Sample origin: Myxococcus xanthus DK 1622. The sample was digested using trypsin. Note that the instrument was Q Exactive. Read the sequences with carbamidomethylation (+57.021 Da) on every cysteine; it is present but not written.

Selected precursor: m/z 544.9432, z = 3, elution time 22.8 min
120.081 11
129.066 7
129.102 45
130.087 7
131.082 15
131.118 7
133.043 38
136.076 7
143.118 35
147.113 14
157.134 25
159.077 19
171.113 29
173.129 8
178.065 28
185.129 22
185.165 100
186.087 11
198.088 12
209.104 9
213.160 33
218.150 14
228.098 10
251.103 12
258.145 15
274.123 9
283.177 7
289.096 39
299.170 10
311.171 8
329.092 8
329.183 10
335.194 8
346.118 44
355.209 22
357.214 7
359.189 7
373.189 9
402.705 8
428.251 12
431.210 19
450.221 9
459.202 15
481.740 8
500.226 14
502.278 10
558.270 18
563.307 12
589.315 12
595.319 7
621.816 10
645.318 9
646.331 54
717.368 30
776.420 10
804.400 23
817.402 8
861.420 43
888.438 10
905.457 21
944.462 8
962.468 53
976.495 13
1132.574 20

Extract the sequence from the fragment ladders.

The uncharged mass of the precursor at m/z 544.9432 (3+) is 1631.808 Da.

y series | from C-terminus | start H2O + H+ (19.018):
y1 147.113: +128.095 = K
y2 218.150: +71.037 = A
y3 355.209: +137.059 = H
y4 502.278: +147.069 = F
y5 589.315: +87.037 = S
y6 646.331: +57.016 = G
y7 717.368: +71.037 = A
y8 804.400: +87.032 = S
y9 861.420: +57.020 = G
y10 962.468: +101.048 = T
y12 1132.574: +170.106 = possibly A + V, or G + L/I (order not shown)
From the last y ion to the intact peptide (MH+): 500.24 = a gap (residues unknown)

For the b series, read from the N-terminus and start from a proton (1.007):
b2 213.160: +212.153 = possibly L/I + V (order not shown)
b3 373.189: +160.029 = C(+57.02)
b5 558.270: +185.081 = possibly A + N, or G + Q (order not shown)

b 373.189 plus y 1132.574 differs from the neutral mass plus two protons by 128.06 = Q
b 558.270 plus y 1132.574 differs from the neutral mass plus two protons by 57.02 = G
b 558.270 plus y 962.468 differs from the neutral mass plus two protons by 113.08 = L/I

That gives [gap 212.153]CQGLTGSAGSFHAK; these steps do not settle the rest. L = Leu or Ile.

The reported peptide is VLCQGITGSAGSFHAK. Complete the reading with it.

VL accounts for the 212.153 gap (calc. 212.152).
The peptide's calculated mass is 1631.809 Da.

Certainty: 0.99
Labelled peaks: y1 at 147.113 | y2 at 218.150 | y3 at 355.209 | y4 at 502.278 | y5 at 589.315 | y6 at 646.331 | y7 at 717.368 | y7++ at 359.189 | y8 at 804.400 | y8++ at 402.705 | y9 at 861.420 | y9++ at 431.210 | y10 at 962.468 | y10++ at 481.740 | y12 at 1132.574 | b2 at 213.160 | b3 at 373.189 | b5 at 558.270 | y1-H2O at 129.102 | y1-NH3 at 130.087 | y10-H2O at 944.462 | y13-H2O++ at 621.816 | a2 at 185.165 | AG internal at 129.066 | TG-CO internal at 131.082 | GI-CO internal at 143.118 | TG internal at 159.077 | GI internal at 171.113 | QG internal at 186.087 | HA internal at 209.104 | LC internal at 274.123 | CQ internal at 289.096 | QGI internal at 299.170 | GITG internal at 329.183 | CQG internal at 346.118 | LCQG internal at 459.202 | imm F at 120.081 | imm C(cam) at 133.043